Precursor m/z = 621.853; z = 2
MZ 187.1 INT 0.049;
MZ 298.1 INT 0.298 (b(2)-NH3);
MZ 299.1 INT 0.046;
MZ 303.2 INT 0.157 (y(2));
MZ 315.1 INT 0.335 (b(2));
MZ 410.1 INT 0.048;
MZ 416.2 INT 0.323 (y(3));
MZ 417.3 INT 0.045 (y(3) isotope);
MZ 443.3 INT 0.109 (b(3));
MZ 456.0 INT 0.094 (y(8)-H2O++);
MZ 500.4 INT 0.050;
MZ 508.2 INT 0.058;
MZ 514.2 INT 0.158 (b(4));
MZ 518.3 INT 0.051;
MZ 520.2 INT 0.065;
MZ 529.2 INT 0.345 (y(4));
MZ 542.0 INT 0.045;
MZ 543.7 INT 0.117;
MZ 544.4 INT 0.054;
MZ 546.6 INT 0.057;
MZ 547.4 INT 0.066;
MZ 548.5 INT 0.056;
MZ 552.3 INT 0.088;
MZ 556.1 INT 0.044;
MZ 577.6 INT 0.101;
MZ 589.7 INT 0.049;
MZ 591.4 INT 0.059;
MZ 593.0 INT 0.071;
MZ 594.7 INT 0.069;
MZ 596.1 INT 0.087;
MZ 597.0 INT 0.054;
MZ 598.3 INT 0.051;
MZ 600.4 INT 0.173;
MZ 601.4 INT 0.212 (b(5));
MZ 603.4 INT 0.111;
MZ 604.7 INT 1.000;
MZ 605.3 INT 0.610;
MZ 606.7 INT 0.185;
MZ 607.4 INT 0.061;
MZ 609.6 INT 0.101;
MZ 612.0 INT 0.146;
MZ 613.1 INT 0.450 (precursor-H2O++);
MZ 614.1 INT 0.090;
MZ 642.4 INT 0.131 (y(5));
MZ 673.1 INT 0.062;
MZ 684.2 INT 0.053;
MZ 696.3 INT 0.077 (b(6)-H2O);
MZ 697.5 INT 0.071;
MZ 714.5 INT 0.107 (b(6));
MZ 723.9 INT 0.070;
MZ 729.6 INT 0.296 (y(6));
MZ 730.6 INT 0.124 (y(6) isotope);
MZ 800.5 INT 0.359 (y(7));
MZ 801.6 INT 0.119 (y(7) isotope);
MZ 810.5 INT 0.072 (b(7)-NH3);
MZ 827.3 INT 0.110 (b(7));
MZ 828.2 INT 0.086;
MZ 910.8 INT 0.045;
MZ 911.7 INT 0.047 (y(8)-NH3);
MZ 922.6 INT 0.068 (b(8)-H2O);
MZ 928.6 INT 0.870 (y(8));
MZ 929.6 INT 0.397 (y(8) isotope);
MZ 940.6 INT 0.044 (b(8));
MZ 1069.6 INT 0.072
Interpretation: WQQASLLLQR [0.99]
Formula: C56H91N17O15; Calculated mass: 1241.6881 Da; Bond coverage: 7 of 9; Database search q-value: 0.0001; Neutral mass: 1241.691 Da; Residues whose order the peaks leave open: W1-Q2, Q9-R10

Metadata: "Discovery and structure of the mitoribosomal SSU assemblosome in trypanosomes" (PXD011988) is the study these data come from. The biological material was derived from Trypanosoma brucei brucei TREU927. The proteins had been digested by trypsin. Run on LTQ Orbitrap Elite. Expect fragment mass errors of up to 0.5 m/z.